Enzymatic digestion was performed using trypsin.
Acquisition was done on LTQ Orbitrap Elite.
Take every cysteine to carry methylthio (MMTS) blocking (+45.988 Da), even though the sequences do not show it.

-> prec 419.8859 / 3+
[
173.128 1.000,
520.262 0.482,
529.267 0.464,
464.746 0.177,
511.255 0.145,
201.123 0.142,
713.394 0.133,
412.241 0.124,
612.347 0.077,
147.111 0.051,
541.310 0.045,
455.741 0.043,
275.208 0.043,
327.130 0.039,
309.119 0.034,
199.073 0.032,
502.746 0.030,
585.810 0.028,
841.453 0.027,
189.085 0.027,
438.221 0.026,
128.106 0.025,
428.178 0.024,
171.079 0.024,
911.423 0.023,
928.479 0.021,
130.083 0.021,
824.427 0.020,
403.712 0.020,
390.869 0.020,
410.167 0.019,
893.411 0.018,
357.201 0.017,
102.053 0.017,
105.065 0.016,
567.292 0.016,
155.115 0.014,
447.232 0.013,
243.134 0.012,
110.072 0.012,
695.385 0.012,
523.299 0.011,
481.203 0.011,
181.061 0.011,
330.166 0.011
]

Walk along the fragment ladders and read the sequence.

The precursor sits at m/z 419.8859 with charge 3+, so the neutral mass is 1256.636 Da.

y ladder from the C-terminus, baseline water + proton = 19.018:
y1 147.111: +128.093 = K
y2 275.208: +128.097 = K
y4 541.310: +266.102 = perhaps E + H (order unknown)
y5 612.347: +71.037 = A
y6 713.394: +101.047 = T
y7 841.453: +128.059 = Q
y8 928.479: +87.026 = S
End of the y ladder to MH+: 329.16 = a gap (residues unknown)

Beginning at a proton (1.007), read the b ions from the N-terminus:
b2 201.123: +200.116 = perhaps L/I + S, or T + V (order unknown)
b3 330.166: +129.043 = E

So far the sequence reads [200.116 Da]ESQTA[266.102 Da]KK, with masses in place of the unread parts.

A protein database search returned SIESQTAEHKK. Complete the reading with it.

200.116 Da is SI, whose residues add up to 200.116.
266.102 Da is EH, whose residues add up to 266.102.
Peptide mass: 1256.636 Da (calculated).

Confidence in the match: 99%
Ion assignments:
immonium H 110.072
y1 147.111
a2 173.128
b2 201.123
int. IE 243.134
y2 275.208
b3 330.166
y6++ 357.201
y8-H2O++ 455.741
y8++ 464.746
y9-H2O++ 520.262
y4-H2O 523.299
y9++ 529.267
y4 541.310
y10++ 585.810
y5 612.347
y6-H2O 695.385
y6 713.394
y7-NH3 824.427
y7 841.453
y8 928.479